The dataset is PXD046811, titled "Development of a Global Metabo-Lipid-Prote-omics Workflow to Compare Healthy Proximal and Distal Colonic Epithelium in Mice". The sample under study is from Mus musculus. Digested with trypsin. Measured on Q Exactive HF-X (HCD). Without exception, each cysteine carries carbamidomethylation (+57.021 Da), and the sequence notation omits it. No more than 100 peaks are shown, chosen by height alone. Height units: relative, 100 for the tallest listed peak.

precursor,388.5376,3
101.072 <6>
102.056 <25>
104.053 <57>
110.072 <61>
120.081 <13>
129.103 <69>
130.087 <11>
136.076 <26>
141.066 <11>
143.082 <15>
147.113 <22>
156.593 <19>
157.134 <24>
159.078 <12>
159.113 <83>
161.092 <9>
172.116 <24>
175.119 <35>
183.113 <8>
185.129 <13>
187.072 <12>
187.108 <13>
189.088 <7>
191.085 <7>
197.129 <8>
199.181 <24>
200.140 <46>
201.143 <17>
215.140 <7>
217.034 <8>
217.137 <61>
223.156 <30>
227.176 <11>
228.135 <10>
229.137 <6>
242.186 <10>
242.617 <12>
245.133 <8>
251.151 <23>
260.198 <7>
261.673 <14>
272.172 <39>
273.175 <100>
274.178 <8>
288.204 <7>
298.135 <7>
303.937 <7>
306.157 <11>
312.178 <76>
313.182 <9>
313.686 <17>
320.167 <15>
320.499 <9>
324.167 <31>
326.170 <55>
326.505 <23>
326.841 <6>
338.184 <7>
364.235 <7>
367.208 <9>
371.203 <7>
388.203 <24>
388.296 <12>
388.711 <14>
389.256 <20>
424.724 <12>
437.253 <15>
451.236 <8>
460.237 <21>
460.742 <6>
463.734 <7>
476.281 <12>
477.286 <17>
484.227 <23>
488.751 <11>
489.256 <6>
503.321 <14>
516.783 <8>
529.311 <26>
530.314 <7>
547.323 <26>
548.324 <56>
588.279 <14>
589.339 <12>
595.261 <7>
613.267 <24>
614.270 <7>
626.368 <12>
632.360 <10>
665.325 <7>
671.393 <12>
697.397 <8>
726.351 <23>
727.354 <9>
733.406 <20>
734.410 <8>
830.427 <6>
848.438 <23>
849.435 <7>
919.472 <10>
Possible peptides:
  MLADTEDKLK: secure
PTMs: none
Formula: C49H86N12O18S
Calculated mass: 1162.5904 Da
Mass error: +0.5 ppm
Explained intensity: 23%
Backbone bonds with an ion: 8 of 9
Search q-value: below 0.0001
From protein: CAP-Gly domain-containing linker protein 1 (Clip1, Q922J3)
Protein's organism: Mus musculus
Stretches of unproven order: D7-K8
Peak annotations: 102.056 Imm-E; 104.053 Imm-M; 129.103 y1-H2O; 130.087 y1-NH3; 147.113 y1; 217.137 a2; 242.186 y2-H2O; 245.133 b2; 260.198 y2; 367.208 y6 2+; 424.724 y7 2+; 451.236 y8-H2O 2+; 460.237 y8 2+; 460.742 y8 2+ M+1; 503.321 y4; 516.783 y9 2+; 632.360 y5; 733.406 y6; 734.410 y6 M+1; 830.427 y7-H2O; 848.438 y7; 849.435 y7 M+1; 919.472 y8